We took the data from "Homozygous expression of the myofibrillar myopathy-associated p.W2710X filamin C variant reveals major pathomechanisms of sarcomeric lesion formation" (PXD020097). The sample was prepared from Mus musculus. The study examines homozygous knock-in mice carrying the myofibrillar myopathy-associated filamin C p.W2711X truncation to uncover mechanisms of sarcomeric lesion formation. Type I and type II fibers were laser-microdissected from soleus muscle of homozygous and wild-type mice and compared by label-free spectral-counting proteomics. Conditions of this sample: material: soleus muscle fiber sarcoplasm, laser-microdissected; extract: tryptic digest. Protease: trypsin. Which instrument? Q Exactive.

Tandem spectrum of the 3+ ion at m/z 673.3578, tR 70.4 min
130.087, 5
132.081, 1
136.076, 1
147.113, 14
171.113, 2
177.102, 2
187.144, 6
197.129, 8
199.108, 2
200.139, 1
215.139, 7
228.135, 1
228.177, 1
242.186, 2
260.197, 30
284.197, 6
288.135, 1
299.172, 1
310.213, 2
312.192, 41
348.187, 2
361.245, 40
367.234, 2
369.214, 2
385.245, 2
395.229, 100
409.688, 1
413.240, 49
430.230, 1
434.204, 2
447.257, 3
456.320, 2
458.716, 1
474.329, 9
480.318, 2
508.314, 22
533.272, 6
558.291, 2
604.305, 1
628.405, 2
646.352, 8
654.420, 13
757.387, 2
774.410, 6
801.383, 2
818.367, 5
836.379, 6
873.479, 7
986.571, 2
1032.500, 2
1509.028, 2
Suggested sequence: [Carbamidomethyl]-FTQVTDSPVLVQAQVNSK (75%) / something unlisted (25%)
Matched peaks: y1 147.11 | y3 348.19 | y4 447.26 | y6 646.35 | y7 774.41 | y8 873.48 | y9 986.57 | b3 434.20 | b4 533.27 | b7 836.38 | b9 1032.50 | y1-NH3 130.09 | y4-NH3 430.23 | y5-NH3 558.29 | y7-NH3 757.39 | b2-H2O 288.14 | b7-H2O 818.37 | a1 177.10